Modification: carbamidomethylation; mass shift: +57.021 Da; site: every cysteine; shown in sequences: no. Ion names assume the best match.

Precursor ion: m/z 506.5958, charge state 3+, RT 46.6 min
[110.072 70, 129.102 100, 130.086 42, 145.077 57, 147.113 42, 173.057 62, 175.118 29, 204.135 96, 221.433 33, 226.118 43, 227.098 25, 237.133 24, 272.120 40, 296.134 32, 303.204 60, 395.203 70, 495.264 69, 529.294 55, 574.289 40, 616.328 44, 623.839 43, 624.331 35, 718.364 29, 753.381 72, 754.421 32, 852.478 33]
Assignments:
mz,ion
147.11,y1
204.14,y2
303.20,y3
529.29,y5
616.33,y6
753.38,y7
495.26,y9++
574.29,y11++
623.84,y12++
173.06,b2
272.12,b3
129.10,y1-H2O
130.09,y1-NH3
237.13,int HV
296.13,int SAH
395.20,int VSAH
110.07,imm H
Ranked matches: {"DGVVSAHVHSPEVGK": 0.99}
Modified residues: none
Elemental formula: C65H104N20O22
Calculated monoisotopic mass: 1516.7634 Da
Mass error: +1.4 ppm
Matched intensity: 75%
Backbone bonds with an ion: 10 of 14
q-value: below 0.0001
Protein match: Beta sliding clamp (dnaN, O06672)
Protein positions: 296-310
Organism: Streptococcus pneumoniae

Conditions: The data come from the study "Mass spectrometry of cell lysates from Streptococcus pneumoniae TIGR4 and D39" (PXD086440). Organisms in this study: Streptococcus pneumoniae TIGR4 and Streptococcus pneumoniae D39. The sample: strain: TIGR4; genotype: wild type; material: cell lysate; extract: size-exclusion fractions 4-5, >10 kDa, SDS-PAGE band. Proteins were digested with trypsin. Data acquired on Q Exactive HF.